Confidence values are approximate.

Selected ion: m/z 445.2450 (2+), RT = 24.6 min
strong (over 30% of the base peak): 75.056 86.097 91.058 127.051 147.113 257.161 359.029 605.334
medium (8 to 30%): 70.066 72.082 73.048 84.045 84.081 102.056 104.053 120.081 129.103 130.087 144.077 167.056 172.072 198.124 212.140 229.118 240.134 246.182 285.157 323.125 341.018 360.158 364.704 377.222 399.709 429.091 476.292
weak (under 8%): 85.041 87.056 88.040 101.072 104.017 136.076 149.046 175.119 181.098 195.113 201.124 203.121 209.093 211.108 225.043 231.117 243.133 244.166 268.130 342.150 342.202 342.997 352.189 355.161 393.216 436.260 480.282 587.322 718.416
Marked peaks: y(1) at 147.113, y(2) at 246.182, y(3) at 377.222, y(4) at 476.292, y(5) at 605.334, y(6) at 718.416, b(1) at 172.072, b(2) at 285.157, y(1)-H2O at 129.103, y(1)-NH3 at 130.087, y(5)-H2O at 587.322, b(2)-NH3 at 268.130, a(1) at 144.077, a(2) at 257.161, int. EVM-H2O at 342.150, int. LEV at 342.202, int. EVM at 360.158, immonium V at 72.082, immonium E-H2O at 84.045, immonium K-NH3 at 84.081, immonium L/I at 86.097, immonium N at 87.056, immonium E at 102.056, immonium M at 104.053
Proposed sequence: (+57.02)-NLEVMVK (confidence 85%)
Monoisotopic mass: 888.4739 Da
Explained intensity: 49%
Order not fixed by the main ion series: none

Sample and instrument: Sample details: method: data-dependent acquisition. The protease used was trypsin. Method used for fragmentation: HCD.